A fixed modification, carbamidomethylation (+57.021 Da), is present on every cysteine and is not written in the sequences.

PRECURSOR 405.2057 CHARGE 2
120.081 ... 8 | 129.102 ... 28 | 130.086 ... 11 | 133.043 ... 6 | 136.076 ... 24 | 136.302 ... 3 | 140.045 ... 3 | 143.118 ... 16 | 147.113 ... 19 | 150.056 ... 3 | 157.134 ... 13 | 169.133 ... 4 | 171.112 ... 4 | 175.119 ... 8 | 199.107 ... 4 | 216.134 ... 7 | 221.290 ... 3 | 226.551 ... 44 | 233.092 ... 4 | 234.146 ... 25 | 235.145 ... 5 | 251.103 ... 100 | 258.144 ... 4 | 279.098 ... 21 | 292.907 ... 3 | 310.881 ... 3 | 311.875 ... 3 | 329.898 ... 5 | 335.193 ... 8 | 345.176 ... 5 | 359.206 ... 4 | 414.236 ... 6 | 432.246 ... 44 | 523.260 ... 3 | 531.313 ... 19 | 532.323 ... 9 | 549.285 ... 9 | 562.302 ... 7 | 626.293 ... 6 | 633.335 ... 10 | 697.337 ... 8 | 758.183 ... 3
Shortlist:
- DYVPTSK - 0.99
Mods: none; Elemental formula: C36H56N8O13; Neutral mass: 808.397 Da
What each peak is: 147.113 [y1], 234.146 [y2], 335.193 [y3], 432.246 [y4], 531.313 [y5], 279.098 [b2], 129.102 [y1-H2O], 130.086 [y1-NH3], 216.134 [y2-H2O], 414.236 [y4-H2O], 251.103 [a2], 171.112 [internal PT-CO], 199.107 [internal PT], 136.076 [imm Y]

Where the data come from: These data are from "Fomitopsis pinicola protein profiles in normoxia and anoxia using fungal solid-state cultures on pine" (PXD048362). Origin (species): Fomitopsis pinicola. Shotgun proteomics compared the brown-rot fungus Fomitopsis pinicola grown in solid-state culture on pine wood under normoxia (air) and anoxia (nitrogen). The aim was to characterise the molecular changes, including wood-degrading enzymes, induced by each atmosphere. Protein digestion was performed with trypsin. The mass spectrometer used for acquisition was Orbitrap Exploris 480.